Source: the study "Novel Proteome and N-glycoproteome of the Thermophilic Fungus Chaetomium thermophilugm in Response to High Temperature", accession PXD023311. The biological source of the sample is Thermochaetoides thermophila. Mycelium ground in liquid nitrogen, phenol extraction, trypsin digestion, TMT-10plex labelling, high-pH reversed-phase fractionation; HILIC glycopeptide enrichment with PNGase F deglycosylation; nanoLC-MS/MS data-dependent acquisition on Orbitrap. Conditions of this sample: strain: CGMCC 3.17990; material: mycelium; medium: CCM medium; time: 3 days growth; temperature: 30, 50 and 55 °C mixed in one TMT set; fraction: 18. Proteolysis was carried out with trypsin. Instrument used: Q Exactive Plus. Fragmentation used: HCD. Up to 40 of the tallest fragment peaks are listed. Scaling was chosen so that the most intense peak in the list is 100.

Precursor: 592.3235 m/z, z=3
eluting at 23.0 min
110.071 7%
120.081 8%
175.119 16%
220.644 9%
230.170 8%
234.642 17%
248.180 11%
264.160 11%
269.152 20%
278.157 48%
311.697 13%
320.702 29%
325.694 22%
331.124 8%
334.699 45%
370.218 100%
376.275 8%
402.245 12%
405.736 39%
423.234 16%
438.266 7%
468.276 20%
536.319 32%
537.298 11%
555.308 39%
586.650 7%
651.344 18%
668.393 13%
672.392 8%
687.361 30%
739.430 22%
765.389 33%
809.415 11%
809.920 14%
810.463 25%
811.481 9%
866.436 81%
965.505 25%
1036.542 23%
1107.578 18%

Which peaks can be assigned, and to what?
imm(H) 110.07, imm(F) 120.08, y1 175.12, tag ion 230.17, b2²⁺ 234.64, b3-H2O²⁺ 269.15, b3²⁺ 278.16, b4-H2O²⁺ 325.69, internal-TND 331.12, b4²⁺ 334.70, b5²⁺ 370.22, b6²⁺ 405.74, y3 423.23, b2 468.28, y4 536.32, b3-H2O 537.30, b3 555.31, prec-NH3³⁺ 586.65, y5 651.34, b4 668.39, b5 739.43, y6 765.39, b6 810.46, y7 866.44, y8 965.51, y9 1036.54, y10 1107.58

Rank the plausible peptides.
[+229.1629]-THSLAAVTNDIFTR
How sure: 99%
Competing matches: none close

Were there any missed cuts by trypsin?
There are none.

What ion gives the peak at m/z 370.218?
That's b5²⁺ at m/z 370.218, in other words the first 5 residues (THSLA), charge 2+.

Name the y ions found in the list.
y1, y3, y4, y5, y6, y7, y8, y9 and y10.

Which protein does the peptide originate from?
Urease accessory protein ureG-like protein (CTHT_0002190, G0RZ97, Chaetomium thermophilum), residues 76 to 89.